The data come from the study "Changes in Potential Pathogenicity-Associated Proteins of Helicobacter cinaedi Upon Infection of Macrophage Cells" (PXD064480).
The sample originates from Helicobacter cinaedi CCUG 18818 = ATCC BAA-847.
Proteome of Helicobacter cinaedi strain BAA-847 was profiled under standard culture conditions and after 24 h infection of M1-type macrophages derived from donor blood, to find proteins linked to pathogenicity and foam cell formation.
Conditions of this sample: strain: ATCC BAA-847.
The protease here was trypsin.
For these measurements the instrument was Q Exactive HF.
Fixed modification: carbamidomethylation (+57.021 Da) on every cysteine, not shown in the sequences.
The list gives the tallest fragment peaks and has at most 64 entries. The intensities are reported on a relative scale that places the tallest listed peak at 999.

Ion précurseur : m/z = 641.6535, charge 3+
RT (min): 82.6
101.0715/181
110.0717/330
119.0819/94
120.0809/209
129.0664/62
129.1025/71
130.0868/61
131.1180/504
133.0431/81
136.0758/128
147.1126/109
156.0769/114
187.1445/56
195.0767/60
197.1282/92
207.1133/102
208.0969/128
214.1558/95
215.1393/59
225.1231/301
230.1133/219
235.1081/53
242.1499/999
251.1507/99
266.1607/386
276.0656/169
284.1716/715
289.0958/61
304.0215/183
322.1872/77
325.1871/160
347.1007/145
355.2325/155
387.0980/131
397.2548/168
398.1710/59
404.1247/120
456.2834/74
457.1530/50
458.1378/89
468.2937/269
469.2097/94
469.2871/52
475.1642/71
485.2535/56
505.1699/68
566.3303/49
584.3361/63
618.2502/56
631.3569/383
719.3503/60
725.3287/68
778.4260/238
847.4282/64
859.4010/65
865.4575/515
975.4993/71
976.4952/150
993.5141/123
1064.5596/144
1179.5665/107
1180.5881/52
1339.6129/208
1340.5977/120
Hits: {"LQLTQCDAQSFYAIHK": "confident"}
Monoisotopic mass: 1921.9356 Da
Mass error: +1.6 ppm
Explained intensity: 80%
Cleavages seen: 14 of 15
From protein: Nucleoside diphosphate kinase (ndk, A0AAI8MPC8)
Location: 38-53
Taxon: Helicobacter cinaedi
Order not fixed by the main ion series: L1-Q2
Peak annotations:
101.0715/181 immonium Q
110.0717/330 immonium H
119.0819/94 ?
120.0809/209 immonium F
129.0664/62 ?
129.1025/71 y1-H2O
130.0868/61 y1-NH3
131.1180/504 ?
133.0431/81 immonium C(cam)
136.0758/128 immonium Y
147.1126/109 y1
156.0769/114 ?
187.1445/56 internal LT-CO
195.0767/60 ?
197.1282/92 internal LT-H2O
207.1133/102 internal SF-CO
208.0969/128 ?
214.1558/95 a2
215.1393/59 internal LT
225.1231/301 b2-NH3
230.1133/219 internal TQ
235.1081/53 internal SF
242.1499/999 b2
251.1507/99 internal IH
266.1607/386 y2-H2O
276.0656/169 internal CD
284.1716/715 y2
289.0958/61 internal QC
304.0215/183 ?
322.1872/77 internal AIH
325.1871/160 ?
347.1007/145 internal CDA
355.2325/155 b3
387.0980/131 ?
397.2548/168 y3
398.1710/59 internal SFY
404.1247/120 internal QCD
456.2834/74 b4
457.1530/50 ?
458.1378/89 ?
468.2937/269 y4
469.2097/94 internal SFYA
469.2871/52 ?
475.1642/71 internal QCDA
485.2535/56 internal YAIH
505.1699/68 internal TQCD
566.3303/49 b5-H2O
584.3361/63 b5
618.2502/56 ?
631.3569/383 y5
719.3503/60 ?
725.3287/68 y12-H2O²⁺
778.4260/238 y6
847.4282/64 ?
859.4010/65 b7
865.4575/515 y7
975.4993/71 y8-H2O
976.4952/150 y8-NH3
993.5141/123 y8
1064.5596/144 y9
1179.5665/107 y10
1180.5881/52 ?
1339.6129/208 y11
1340.5977/120 ?